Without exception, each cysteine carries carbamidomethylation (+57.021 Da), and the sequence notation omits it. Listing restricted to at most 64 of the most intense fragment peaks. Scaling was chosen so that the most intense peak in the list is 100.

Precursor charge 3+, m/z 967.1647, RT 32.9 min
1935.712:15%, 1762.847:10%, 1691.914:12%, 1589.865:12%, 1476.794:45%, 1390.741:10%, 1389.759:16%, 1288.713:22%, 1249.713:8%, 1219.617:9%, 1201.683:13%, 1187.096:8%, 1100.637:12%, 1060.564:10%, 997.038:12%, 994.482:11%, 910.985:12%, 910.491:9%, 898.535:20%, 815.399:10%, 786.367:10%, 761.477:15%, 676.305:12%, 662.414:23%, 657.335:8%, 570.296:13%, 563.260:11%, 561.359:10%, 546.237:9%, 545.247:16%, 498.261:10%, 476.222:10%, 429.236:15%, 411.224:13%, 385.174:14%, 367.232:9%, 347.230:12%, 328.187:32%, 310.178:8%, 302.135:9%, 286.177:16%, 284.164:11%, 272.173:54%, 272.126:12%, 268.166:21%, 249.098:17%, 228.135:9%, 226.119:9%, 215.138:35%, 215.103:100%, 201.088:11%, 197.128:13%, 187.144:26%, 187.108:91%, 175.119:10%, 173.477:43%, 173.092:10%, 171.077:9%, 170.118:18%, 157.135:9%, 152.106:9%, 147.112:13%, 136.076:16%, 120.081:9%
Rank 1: DVLTSTYGATAETLSTSTTTHVTK(hib)TVK (very likely)
Mods: hydroxyisobutyrylation on K24; Calculated monoisotopic mass: 2898.4710 Da; Explained intensity: 57%; Bonds covered: 17 of 26; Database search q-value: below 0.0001
Fragment matches:
215.103	b2
187.108	a2
1476.794	y13
215.138	internal LT
328.187	b3
187.144	internal LT-28
662.414	y5
1288.713	y11
898.535	y7
136.076	immonium Y
1389.759	y12
429.236	b4
761.477	y6
147.112	y1
197.128	internal LT-18
411.224	b4-18
1201.683	y10
1100.637	y9
910.985	y16(2+) M+1
347.230	y3
1589.865	y14
201.088	internal AE
173.092	internal AT
1060.564	y20(2+)
561.359	y4
498.261	b5-18
910.491	y16(2+)
302.135	internal TAE
310.178	b3-18

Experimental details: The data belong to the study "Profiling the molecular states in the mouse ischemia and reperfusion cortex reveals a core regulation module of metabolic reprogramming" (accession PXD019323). The material is from Mus musculus. The digesting enzyme was trypsin. The instrument in this experiment was Q Exactive Plus; ions were fragmented by HCD.